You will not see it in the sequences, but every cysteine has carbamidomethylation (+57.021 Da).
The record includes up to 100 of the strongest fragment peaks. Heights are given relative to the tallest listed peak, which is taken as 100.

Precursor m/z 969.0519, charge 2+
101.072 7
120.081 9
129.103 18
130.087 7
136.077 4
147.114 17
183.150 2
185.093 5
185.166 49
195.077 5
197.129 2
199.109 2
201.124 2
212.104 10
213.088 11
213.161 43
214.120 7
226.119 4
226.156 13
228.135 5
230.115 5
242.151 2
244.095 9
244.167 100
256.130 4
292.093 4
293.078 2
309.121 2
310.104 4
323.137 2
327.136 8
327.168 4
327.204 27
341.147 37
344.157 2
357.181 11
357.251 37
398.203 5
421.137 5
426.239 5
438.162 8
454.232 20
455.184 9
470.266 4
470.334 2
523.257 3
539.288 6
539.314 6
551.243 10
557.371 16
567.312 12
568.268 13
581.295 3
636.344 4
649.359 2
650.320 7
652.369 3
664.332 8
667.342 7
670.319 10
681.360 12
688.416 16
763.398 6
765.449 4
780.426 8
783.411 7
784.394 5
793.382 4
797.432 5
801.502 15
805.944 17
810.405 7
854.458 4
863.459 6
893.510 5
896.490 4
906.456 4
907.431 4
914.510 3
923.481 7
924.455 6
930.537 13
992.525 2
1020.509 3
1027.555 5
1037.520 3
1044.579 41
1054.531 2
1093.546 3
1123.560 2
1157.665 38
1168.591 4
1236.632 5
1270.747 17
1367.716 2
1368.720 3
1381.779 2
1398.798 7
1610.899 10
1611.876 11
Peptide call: LVNPDQLLNEIMSILPK 0.99
Modified residues: none; Molecular formula: C87H149N21O26S; Monoisotopic mass: 1936.0703 Da; Precursor mass error: +9.8 ppm; Matched intensity: 73%; Cleavages seen: 14 of 16; Species: Homo sapiens; Observed mass: 1936.089 Da; Residues whose order the peaks leave open: L1-V2, P4-D5
Fragment ions: y1 +K at 147.11 | y2 +P at 244.17 | y3 +L at 357.25 | y4 +I at 470.33 | y5 +S at 557.37 | y6 +M at 688.42 | y7 +I at 801.50 | y8 +E at 930.54 | y9 +N at 1044.58 | y10 +L at 1157.67 | y11 +L at 1270.75 | y12 +Q at 1398.80 | y14 +PD at 1610.90 | y14^2 at 805.94 | b2 +LV at 213.16 | b3 +N at 327.20 | b5 +PD at 539.29 | b6 +Q at 667.34 | b7 +L at 780.43 | b8 +L at 893.51 | y1-H2O at 129.10 | y1-NH3 at 130.09 | y2-H2O at 226.16 | y9-NH3 at 1027.56 | y12-NH3 at 1381.78 | y14-NH3^2 at 797.43 | y15-NH3^2 at 854.46 | b6-NH3 at 650.32 | b7-NH3 at 763.40 | a2 at 185.17 | int. PD-CO at 185.09 | int. SI at 201.12 | int. NP at 212.10 | int. PD at 213.09 | int. VN at 214.12 | int. LN at 228.14 | int. QL at 242.15 | int. DQ at 244.10 | int. PDQ at 341.15 | int. DQL at 357.18 | int. PDQL at 454.23 | int. DQLL at 470.27 | int. PDQLL at 567.31 | int. PDQLLN at 681.36 | imm Q at 101.07

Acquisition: Material from Homo sapiens was analysed. The sample: material: cell line; strain: IOSE397. Digestion enzyme: trypsin. The data were collected using HCD fragmentation.